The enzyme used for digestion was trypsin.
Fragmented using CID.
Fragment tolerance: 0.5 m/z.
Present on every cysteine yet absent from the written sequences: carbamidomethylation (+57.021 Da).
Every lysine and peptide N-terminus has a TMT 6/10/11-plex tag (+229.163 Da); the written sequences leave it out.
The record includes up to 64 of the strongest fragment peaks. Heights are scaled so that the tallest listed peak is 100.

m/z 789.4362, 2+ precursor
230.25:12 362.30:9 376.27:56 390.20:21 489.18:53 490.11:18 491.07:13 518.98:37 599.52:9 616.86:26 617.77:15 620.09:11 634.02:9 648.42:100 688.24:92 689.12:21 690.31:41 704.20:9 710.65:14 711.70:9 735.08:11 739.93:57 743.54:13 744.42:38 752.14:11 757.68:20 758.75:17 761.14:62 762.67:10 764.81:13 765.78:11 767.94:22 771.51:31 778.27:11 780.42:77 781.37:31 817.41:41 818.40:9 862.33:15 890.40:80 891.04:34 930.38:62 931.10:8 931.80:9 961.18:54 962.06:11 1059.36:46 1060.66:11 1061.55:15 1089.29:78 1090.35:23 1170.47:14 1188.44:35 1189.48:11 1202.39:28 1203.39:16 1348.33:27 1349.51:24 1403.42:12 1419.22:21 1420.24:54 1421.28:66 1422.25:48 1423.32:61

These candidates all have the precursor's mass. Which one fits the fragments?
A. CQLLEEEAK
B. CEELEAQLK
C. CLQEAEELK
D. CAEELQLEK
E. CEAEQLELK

Candidate B: CEELEAQLK.

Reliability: firm, 99%
Fragment assignments:
376.27,y1+
489.18,y2+
490.11,y2+ isotope
518.98,b2+
620.09,a3+
688.24,y4+
689.12,y4+ isotope
761.14,b4+
780.42,precursor-H2O++
817.41,y5+
818.40,y5+ isotope
930.38,y6+
961.18,b6+
962.06,b6+ isotope
1059.36,y7+
1089.29,b7+
1090.35,b7+ isotope
1170.47,y8-H2O+
1188.44,y8+
1189.48,y8+ isotope
1202.39,b8+
1203.39,b8+ isotope